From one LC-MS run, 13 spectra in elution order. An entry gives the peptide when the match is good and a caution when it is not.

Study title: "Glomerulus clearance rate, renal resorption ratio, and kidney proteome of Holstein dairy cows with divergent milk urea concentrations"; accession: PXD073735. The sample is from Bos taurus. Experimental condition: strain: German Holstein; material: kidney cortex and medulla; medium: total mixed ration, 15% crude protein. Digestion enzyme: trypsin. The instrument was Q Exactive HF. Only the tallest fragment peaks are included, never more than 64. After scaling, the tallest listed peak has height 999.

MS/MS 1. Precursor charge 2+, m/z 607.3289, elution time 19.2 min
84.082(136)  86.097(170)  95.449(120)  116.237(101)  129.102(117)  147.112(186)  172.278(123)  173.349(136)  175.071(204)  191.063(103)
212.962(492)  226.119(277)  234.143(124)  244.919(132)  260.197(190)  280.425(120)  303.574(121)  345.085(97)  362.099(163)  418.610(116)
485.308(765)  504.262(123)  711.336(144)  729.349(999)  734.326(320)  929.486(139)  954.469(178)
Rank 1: QRLQ[+0.9840]SDPQLK
Est. probability: 60%
Alternatives: Q[+0.9840]RLQSDPQLK (prob. 15%)
Fragment ions under the best match: 84.08 is Imm-K-NH3; 86.10 is Imm-L/I; 129.10 is y1-H2O; 147.11 is y1; 226.12 is internal-PQ; 260.20 is y2; 485.31 is y4; 711.34 is b6-H2O; 729.35 is b6; 929.49 is y8; 954.47 is b8

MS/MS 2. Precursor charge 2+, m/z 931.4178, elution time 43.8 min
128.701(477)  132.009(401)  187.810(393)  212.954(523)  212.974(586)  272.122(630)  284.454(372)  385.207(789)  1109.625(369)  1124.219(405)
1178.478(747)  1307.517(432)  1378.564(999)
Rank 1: AAELVAEN[+0.9840]GEAYEAHMR
Est. probability: 55%
Fragment ions: 272.12 is b3; 385.21 is b4; 1178.48 is y10; 1307.52 is y11; 1378.56 is y12

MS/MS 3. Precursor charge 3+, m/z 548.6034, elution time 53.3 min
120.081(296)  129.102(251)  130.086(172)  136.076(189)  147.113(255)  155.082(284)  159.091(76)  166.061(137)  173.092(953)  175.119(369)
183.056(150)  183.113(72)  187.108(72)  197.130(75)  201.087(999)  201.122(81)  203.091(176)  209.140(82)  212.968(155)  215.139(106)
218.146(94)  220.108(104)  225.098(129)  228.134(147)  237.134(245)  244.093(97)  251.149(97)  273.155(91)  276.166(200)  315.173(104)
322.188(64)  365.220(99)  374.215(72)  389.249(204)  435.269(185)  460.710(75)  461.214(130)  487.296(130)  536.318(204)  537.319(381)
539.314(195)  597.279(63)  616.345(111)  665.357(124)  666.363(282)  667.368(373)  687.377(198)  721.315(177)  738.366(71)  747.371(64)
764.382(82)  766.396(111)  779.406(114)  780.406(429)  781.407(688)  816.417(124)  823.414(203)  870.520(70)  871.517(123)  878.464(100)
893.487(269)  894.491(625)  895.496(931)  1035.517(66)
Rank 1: NKESFDVGC[+71.0371]NLFAK isolated at M+1
Est. probability: 85%
Source protein: Chloride intracellular channel protein 2 (CLIC2, A2VE46)
Location: 106-119
Organism: Bos taurus
Fragment ions: 120.08 is Imm-F; 129.10 is y1-H2O; 130.09 is y1-NH3; 147.11 is y1; 183.11 is y3^2+; 201.12 is y2-NH3; 365.22 is y3; 721.32 is b6; 766.40 is y6; 823.41 is y7

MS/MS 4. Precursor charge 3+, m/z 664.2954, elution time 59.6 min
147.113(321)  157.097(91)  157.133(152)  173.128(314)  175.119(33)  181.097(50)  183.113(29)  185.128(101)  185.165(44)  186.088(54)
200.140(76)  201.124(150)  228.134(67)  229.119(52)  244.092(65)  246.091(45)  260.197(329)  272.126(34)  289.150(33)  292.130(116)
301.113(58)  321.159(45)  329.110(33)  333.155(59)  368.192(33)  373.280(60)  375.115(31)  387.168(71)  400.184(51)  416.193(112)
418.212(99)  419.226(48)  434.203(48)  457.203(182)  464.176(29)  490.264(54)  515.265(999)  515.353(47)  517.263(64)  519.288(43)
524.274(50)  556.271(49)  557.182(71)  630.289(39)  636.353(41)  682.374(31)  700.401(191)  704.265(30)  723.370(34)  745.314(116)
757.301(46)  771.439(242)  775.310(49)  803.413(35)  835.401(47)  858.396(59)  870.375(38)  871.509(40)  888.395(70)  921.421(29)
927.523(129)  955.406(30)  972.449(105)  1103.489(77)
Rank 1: TVEN[+0.9840]GSDALMNLDDPPC[+71.0371]K
Est. probability: 90%
Error: -0.8 ppm
Source protein: DAB adaptor protein 2 (DAB2, F1N371)
Location: 188-205
Organism: Bos taurus
Fragment ions: 147.11 is y1; 157.13 is internal-AL-CO; 173.13 is a2; 183.11 is b2-H2O; 185.13 is internal-AL; 200.14 is internal-NL-CO; 201.12 is b2; 228.13 is internal-NL; 229.12 is internal-VE; 246.09 is internal-MN; 321.16 is y2; 375.12 is internal-N[+0.9840]GSD; 418.21 is y3; 515.27 is y4; 630.29 is y5; 704.27 is b7; 745.31 is y6; 757.30 is b8-H2O; 775.31 is b8; 858.40 is y7; 870.38 is b9-H2O; 888.40 is b9; 955.41 is y8-NH3; 972.45 is y8; 1103.49 is y9

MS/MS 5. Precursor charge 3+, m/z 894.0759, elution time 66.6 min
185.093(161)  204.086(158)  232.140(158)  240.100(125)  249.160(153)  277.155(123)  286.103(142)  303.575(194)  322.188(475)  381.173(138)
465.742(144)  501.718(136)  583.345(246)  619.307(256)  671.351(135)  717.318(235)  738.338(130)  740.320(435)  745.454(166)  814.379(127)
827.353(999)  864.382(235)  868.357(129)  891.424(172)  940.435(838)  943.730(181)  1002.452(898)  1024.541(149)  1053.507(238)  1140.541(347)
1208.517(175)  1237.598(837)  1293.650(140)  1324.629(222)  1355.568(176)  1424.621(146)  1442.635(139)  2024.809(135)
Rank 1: TYHSDLFSTSSESPSIISSESDFR isolated at M+1
Est. probability: 90%
Fragment ions: 185.09 is internal-SP; 322.19 is y2; 619.31 is y11^2+; 717.32 is b6; 740.32 is y6; 814.38 is y15^2+; 827.35 is y7; 864.38 is b7; 940.44 is y8; 1053.51 is y9; 1140.54 is y10; 1208.52 is b11-H2O; 1237.60 is y11; 1324.63 is y12; 1355.57 is b12; 1424.62 is b13-H2O; 1442.64 is b13

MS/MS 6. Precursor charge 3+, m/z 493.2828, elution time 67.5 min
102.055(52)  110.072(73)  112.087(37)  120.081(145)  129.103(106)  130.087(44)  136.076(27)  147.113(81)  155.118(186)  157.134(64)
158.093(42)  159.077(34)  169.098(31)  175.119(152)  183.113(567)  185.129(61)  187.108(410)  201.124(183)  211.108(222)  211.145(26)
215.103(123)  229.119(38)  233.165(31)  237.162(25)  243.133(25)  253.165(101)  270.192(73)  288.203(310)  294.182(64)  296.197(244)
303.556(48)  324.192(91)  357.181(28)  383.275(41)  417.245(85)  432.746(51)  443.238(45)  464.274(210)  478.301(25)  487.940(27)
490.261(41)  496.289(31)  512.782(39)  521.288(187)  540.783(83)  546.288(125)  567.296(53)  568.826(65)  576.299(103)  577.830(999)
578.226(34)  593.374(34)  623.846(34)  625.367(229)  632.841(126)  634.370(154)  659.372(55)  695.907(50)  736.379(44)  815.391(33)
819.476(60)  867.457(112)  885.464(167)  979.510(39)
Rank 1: D[-18.0106]ILLRPELEELR
Est. probability: 85%
Error: -2.3 ppm
Source protein: NADH-cytochrome b5 reductase 3 (CYB5R3, P07514)
Location: 215-226
Organism: Bos taurus
Fragment ions: 102.06 is Imm-E; 112.09 is Imm-R-NH3; 158.09 is y1-NH3; 175.12 is y1; 183.11 is a2; 211.11 is b2; 243.13 is internal-EL; 270.19 is y2-H2O; 288.20 is y2; 296.20 is a3; 324.19 is b3; 383.28 is internal-LLR; 417.25 is y3; 443.24 is y7^2+; 496.29 is internal-LRPE; 521.29 is y8^2+; 546.29 is y4; 568.83 is y9-H2O^2+; 577.83 is y9^2+; 593.37 is b5; 625.37 is y10-H2O^2+; 634.37 is y10^2+; 659.37 is y5; 819.48 is b7; 867.46 is y7-H2O; 885.46 is y7

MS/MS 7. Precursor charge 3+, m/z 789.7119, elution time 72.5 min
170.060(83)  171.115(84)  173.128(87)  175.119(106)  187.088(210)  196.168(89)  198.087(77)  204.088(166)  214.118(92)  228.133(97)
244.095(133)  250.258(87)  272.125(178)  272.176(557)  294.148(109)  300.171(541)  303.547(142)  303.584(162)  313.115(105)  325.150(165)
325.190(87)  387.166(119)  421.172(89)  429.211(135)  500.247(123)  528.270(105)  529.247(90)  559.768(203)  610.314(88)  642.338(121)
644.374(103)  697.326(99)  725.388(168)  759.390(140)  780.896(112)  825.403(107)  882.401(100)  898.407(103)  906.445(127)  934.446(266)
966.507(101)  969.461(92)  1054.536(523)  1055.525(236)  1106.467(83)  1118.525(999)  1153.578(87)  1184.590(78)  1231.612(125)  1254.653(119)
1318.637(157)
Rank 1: LWEAAAYDQSLPDFSHIQM[+15.9949]K isolated at M+1
Est. probability: 99%
Source protein: Barttin CLCNK type accessory subunit beta (BSND, A0ABI0P5Y7)
Location: 101-120
Organism: Bos taurus
Fragment ions: 214.12 is internal-AAA; 272.13 is internal-EAA; 272.18 is a2; 294.15 is y2; 300.17 is b2; 387.17 is internal-WEA; 421.17 is internal-AAYD; 429.21 is b3; 500.25 is b4; 559.77 is y9^2+; 697.33 is internal-PDFSHI; 759.39 is y6; 898.41 is y15^2+; 906.45 is y7; 969.46 is y17^2+; 1118.53 is y9; 1231.61 is y10; 1318.64 is y11

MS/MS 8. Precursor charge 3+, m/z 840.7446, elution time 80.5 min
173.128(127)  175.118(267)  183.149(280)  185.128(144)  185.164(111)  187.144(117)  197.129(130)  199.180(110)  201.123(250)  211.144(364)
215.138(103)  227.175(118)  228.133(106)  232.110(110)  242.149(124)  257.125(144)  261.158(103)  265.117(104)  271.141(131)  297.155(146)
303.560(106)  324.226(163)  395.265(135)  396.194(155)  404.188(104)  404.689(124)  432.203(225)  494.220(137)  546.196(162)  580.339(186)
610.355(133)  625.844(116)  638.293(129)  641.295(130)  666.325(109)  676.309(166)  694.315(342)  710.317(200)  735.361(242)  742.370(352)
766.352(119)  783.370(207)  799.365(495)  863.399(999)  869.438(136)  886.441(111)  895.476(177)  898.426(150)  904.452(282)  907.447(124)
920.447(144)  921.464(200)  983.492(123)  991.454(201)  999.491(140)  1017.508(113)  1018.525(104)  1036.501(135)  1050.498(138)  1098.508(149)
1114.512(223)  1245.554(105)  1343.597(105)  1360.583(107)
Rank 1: QMYTGIPIIAANMDTVGTFEM[+15.9949]AK isolated at M+2
Est. probability: 80%
Alternatives: QMYTGIPIIAAN[+0.9840]MDTVGTFEM[+15.9949]AK isolated at M+1 (prob. 10%)
Source protein: GMP reductase 2 (GMPR2, Q32L93)
Location: 43-65
Organism: Bos taurus
Fragment ions under the best match: 201.12 is y2-NH3; 232.11 is a2; 257.13 is internal-AAN; 324.23 is internal-IPI; 395.27 is internal-PIIA; 494.22 is y4; 641.30 is y5; 666.33 is a6; 676.31 is b6-H2O; 694.32 is b6; 735.36 is y7-CH4SO; 799.37 is y7; 886.44 is b8-H2O; 898.43 is y8; 904.45 is b8; 999.49 is y9; 1114.51 is y10; 1245.55 is y11

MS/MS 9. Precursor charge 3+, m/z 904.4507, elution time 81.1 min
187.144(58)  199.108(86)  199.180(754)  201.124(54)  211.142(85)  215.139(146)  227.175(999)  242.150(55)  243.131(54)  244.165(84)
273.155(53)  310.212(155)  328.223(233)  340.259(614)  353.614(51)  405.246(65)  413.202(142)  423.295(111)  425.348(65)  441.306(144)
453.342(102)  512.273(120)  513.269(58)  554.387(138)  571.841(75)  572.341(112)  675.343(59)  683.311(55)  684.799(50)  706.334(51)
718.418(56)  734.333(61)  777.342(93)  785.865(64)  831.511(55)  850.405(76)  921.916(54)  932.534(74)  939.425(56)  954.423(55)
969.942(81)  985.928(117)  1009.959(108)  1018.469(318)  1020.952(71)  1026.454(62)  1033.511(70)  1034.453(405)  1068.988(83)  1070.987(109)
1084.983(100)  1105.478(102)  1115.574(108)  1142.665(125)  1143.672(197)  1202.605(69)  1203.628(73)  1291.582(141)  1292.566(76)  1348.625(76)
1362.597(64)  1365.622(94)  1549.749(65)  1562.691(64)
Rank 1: ILLLDMATSALDNESEAM[+15.9949]VQEALSK isolated at M+3
Est. probability: 25%
Fragment ions: 199.18 is a2; 201.12 is y4-NH3^2+; 227.18 is b2; 340.26 is b3; 425.35 is a4; 453.34 is b4; 969.94 is y18^2+; 1070.99 is y20^2+

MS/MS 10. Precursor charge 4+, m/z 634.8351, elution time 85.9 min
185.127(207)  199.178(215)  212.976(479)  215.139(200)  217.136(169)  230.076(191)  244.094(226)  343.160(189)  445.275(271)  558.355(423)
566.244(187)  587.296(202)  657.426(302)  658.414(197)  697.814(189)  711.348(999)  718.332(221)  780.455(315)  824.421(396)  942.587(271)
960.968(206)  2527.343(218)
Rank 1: KEDITMWEVNEAFSVVVLANIK isolated at M+1
Est. probability: 85%
Source protein: Acetyl-CoA acetyltransferase, mitochondrial (ACAT1, Q29RZ0)
Location: 339-360
Organism: Bos taurus
Fragment ions: 343.16 is internal-EVN; 445.28 is y4; 558.36 is y5; 587.30 is b5; 657.43 is y6; 718.33 is b6; 942.59 is y9

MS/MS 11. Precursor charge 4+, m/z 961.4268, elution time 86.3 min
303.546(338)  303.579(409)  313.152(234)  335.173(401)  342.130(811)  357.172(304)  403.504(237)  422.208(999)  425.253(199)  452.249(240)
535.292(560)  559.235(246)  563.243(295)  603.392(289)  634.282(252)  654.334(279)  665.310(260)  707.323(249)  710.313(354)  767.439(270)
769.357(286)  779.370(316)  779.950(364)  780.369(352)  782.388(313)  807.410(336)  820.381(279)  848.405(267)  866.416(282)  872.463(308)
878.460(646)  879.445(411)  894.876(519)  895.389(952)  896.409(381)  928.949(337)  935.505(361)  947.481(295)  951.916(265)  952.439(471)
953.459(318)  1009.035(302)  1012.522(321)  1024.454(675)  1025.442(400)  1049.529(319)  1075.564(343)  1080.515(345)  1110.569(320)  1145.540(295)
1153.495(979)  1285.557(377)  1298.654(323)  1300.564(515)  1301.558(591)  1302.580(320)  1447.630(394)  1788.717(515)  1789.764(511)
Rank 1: GYDNLFAM[+15.9949]EIDPSLGVAELPDEFFEEDNMLSMGK isolated at M+3
Est. probability: 90%
Fragment ions: 335.17 is y3; 342.13 is internal-PDE; 422.21 is y4; 535.29 is y5; 563.24 is b5; 710.31 is b6; 780.37 is y7; 894.88 is y15^2+; 895.39 is y8; 1024.45 is y9; 1153.50 is y10; 1285.56 is b11; 1300.56 is y11; 1301.56 is y11 iso1; 1447.63 is y12; 1788.72 is y15

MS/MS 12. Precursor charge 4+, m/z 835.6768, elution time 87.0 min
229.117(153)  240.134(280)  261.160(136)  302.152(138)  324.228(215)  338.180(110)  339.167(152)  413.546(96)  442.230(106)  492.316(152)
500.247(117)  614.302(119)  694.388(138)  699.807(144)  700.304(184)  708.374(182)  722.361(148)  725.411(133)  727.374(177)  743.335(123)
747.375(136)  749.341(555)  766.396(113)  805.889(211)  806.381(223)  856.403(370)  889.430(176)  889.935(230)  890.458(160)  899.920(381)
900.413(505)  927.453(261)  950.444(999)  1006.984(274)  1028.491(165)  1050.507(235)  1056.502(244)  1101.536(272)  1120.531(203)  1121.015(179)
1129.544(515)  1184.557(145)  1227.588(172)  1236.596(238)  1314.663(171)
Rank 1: ASVPIIMGVNVGTSITSTLVSMAQSGDRDEFR isolated at M+1
Est. probability: 80%
Alternatives: ASVPIIMGVN[+0.9840]VGTSITSTLVSMAQSGDRDEFR (prob. 5%)
Source protein: Solute carrier family 34 member 3 (SLC34A3, G3MXY5)
Location: 155-186
Organism: Bos taurus
Fragment ions under the best match: 240.13 is b3-H2O; 302.15 is internal-IMG; 324.23 is internal-PII; 694.39 is b7-H2O; 699.81 is y12^2+; 700.30 is y12^2+ iso1; 722.36 is y5; 749.34 is y13^2+; 805.89 is y14^2+; 856.40 is y15^2+; 899.92 is y16^2+; 950.44 is y17^2+; 1006.98 is y18^2+; 1050.51 is y19^2+; 1120.53 is y21-H2O^2+; 1121.02 is y21-NH3^2+; 1129.54 is y21^2+; 1227.59 is y23-NH3^2+

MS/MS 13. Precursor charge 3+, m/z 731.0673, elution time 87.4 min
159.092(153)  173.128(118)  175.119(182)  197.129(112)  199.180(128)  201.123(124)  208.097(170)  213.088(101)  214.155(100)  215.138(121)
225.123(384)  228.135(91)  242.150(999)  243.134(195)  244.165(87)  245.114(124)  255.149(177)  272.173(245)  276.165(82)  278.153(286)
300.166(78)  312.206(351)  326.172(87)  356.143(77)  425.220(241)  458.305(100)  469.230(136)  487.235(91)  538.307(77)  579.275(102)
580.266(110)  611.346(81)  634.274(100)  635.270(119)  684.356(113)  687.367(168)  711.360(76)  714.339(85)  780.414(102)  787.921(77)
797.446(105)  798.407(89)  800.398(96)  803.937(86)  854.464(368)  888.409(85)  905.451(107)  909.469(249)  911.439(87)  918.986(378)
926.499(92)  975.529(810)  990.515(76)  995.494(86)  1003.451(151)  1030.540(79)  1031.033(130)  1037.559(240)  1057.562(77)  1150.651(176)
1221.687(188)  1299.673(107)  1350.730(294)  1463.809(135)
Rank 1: LQLETE[+14.0157]IEALKEELLFMK
Est. probability: 90%
Error: -2.6 ppm
Source protein: KRT18 protein (KRT18, A6H7D3)
Location: 209-226
Organism: Bos taurus
Fragment ions: 214.16 is a2; 215.14 is internal-LE-CO; 225.12 is b2-NH3; 242.15 is b2; 243.13 is internal-LE; 245.11 is internal-TE[+14.0157]; 278.15 is y2; 425.22 is y3; 487.24 is internal-LETE[+14.0157]; 538.31 is y4; 611.35 is y10^2+; 711.36 is b6-NH3; 803.94 is y13^2+; 854.46 is y14^2+; 909.47 is y7; 918.99 is y15^2+; 975.53 is y16^2+; 1030.54 is y17-H2O^2+; 1031.03 is y17-NH3^2+; 1037.56 is y8; 1150.65 is y9; 1221.69 is y10; 1350.73 is y11; 1463.81 is y12